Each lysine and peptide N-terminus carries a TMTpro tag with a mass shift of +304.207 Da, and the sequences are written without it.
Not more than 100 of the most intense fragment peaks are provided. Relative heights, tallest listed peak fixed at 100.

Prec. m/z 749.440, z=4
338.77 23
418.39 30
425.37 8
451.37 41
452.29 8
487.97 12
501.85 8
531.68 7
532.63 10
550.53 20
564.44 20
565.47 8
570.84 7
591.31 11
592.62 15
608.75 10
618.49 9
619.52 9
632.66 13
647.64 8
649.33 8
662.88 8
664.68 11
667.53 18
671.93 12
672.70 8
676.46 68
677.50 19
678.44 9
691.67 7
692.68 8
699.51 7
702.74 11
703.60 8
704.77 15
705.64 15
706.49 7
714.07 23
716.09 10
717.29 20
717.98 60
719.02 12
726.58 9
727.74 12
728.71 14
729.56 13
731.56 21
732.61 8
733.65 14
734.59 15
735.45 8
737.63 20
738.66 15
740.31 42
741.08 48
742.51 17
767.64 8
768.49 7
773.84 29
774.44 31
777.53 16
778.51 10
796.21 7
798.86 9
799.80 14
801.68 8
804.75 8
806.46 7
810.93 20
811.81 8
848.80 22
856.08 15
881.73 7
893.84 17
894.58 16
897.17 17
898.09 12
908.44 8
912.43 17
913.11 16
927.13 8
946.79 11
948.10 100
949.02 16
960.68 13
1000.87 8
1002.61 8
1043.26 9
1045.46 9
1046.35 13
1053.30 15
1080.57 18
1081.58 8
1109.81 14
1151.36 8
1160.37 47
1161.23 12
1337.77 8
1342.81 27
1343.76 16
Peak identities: {"451.37": "y1", "676.46": "y3", "777.53": "y4", "692.68": "y10^2+", "667.53": "b3", "550.53": "b4^2+", "662.88": "b6^2+", "806.46": "b9^2+", "856.08": "b10^2+", "948.10": "b12^2+", "1053.30": "b14^2+", "1109.81": "b15^2+", "1160.37": "b16^2+", "741.08": "y11-H2O^2+", "649.33": "b3-H2O", "452.29": "y1 M+1", "677.50": "y3 M+1"}
Likeliest peptide: NFTKPQDGDVIAPLITPQK 0.99
Formula: C118[13C]21H227N27[15N]6O38
Calculated mass: 2993.7371 Da
Bonds covered: 10 of 18
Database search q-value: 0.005
From protein: Deoxynucleoside triphosphate triphosphohydrolase SAMHD1 (SAMHD1, Q9Y3Z3)
Residues: 577-595
Protein's organism: Homo sapiens
Neutral mass: 2993.731 Da
Order taken from the database: N1-T3, P5-Q6, D7-D9, I11-A12, P13-L14, P17-Q18

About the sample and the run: This one is from Homo sapiens. The sample: strain: HEK293T; material: cultured cells; extract: AHA-labelled newly synthesized proteins, streptavidin enrichment. Protein digestion was performed with trypsin. For these measurements the instrument was Orbitrap Fusion Lumos and fragmentation was done by CID. The fragment scans are low resolution (about ±0.5 m/z).